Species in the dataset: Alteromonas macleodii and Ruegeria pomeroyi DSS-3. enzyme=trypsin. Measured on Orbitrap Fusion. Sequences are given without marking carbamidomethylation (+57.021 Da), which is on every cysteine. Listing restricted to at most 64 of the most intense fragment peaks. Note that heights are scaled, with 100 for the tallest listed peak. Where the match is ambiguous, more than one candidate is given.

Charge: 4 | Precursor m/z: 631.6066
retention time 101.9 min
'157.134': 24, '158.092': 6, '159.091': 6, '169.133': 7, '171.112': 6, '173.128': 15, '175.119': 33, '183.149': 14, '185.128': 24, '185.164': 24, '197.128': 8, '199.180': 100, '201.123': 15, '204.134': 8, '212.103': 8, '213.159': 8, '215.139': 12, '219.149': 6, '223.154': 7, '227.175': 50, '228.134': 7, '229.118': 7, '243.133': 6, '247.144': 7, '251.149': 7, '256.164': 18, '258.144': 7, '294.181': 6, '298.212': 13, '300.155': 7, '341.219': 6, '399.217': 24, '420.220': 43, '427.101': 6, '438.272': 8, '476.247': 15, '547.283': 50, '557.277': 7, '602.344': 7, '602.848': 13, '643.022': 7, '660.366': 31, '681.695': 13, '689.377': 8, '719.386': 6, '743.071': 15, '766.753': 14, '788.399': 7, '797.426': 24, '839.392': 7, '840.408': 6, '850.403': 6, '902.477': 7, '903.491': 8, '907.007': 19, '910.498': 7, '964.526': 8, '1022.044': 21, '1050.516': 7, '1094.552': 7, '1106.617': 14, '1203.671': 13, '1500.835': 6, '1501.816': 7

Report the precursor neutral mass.
Neutral mass = 4 × (m/z − 1.00728) = 2522.397 Da.

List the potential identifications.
{"LLAALDNPQDRLPPVIHIAGTNGK": 0.99}

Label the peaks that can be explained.
LA-CO internal 157.13, PV-CO internal 169.13, LA internal 185.13, VI-CO internal 185.16, PV internal 197.13, a2 199.18, LD-CO internal 201.12, y2 204.13, NP internal 212.10, VI internal 213.16, IH-CO internal 223.15, b2 227.18, LD internal 229.12, IH internal 251.15, LAA internal 256.16, PPV internal 294.18, b3 298.21, ALD internal 300.16, y8++ 399.22, y5 476.25, y6 547.28, y12++ 602.34, y18+++ 643.02, y7 660.37, y8 797.43, y17++ 907.01

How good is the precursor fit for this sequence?
The calculated m/z is 631.6065, so the error is +0.2 ppm.

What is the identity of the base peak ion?
The m/z 199.180 peak is a2, meaning the first 2 residues (LL), charge 1+, minus CO.

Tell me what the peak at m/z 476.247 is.
The signal at m/z 476.247 corresponds to y5, namely the last 5 residues (GTNGK), charge 1+.

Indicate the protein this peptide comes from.
Dihydrofolate synthase/folylpolyglutamate synthase (folC, Q5LLV3, Ruegeria pomeroyi), residues 31 to 54.